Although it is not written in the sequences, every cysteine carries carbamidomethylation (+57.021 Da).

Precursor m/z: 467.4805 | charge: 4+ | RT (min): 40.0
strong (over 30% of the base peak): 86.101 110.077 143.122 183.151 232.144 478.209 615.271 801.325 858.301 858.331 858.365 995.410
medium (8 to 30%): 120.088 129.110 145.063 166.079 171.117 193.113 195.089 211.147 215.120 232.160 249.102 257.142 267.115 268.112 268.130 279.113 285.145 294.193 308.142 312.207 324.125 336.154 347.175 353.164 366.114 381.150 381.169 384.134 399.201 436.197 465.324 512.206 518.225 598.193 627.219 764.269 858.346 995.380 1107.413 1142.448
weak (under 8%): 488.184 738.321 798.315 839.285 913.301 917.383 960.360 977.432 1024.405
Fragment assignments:
m/z 145.063: b2+
m/z 215.120: y2-NH3+
m/z 232.144: y2+
m/z 308.142: y5++
m/z 347.175: y3+
m/z 381.150: int(HGGE)
m/z 384.134: int(HMN(+0.98))
m/z 478.209: y4+
m/z 615.271: y5+
m/z 801.325: y7+
m/z 858.346: y8+
m/z 977.432: y9-H2O+
m/z 995.410: y9+
m/z 1142.448: y10+
ID: SGVGLTPLFHGGEHMN(+0.98)GR
Match probability: 99%
Modified residues: deamidation on N16; Elemental formula: C80H123N25O25S; Calculated monoisotopic mass: 1865.8843 Da; Precursor mass error: +4.6 ppm; Backbone bonds with an ion: 9 of 17; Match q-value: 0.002; Source protein: Cysteine desulfurase IscS (iscS, O25008); Residues: 220-237; Taxon: Helicobacter pylori; Measured neutral mass: 1865.893 Da; Order not shown by the fragments: S1-G2, V3-L8, G12-E13, G17-R18

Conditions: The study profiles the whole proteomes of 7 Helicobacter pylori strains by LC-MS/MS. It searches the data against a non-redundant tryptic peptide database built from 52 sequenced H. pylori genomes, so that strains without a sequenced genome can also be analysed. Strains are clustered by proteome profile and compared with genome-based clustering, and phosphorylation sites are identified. Experimental condition: organism: Helicobacter pylori. The digest was prepared with trypsin.